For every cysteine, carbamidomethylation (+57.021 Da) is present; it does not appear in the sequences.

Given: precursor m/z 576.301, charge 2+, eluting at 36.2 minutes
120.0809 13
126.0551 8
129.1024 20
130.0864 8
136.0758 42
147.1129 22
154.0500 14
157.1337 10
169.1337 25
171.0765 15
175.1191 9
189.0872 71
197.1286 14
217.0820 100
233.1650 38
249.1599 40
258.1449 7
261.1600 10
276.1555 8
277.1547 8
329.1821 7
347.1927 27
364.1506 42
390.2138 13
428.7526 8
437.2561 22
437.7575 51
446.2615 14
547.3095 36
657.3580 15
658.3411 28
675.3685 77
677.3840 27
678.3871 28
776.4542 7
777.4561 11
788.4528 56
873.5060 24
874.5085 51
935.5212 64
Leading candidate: SEFIQTVAEK, probability 99%
Theoretical neutral mass: 1150.5870 Da | Protein: DNA-binding protein HU, epsilon-proteobacterial type (SMUL_1778, A0AA86AP66) | Protein positions: 4-13 | Species: Sulfurospirillum multivorans | Precursor neutral mass: 1150.587 Da
Peaks accounted for:
147.1129	y1
276.1555	y2
347.1927	y3
446.2615	y4
547.3095	y5
675.3685	y6
788.4528	y7
935.5212	y8
217.0820	b2
364.1506	b3
129.1024	y1-H2O
130.0864	y1-NH3
258.1449	y2-H2O
329.1821	y3-H2O
657.3580	y6-H2O
658.3411	y6-NH3
189.0872	a2
233.1650	int. FI-CO
261.1600	int. FI
120.0809	F immonium

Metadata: Species listed for the study: Sulfurospirillum multivorans and Sulfurospirillum cavolei NBRC 109482. Recorded for this sample: material: cells; extract: crude extract, short SDS gel cleanup. The proteins were cleaved with trypsin. Note that the data were acquired on Orbitrap Fusion with HCD fragmentation.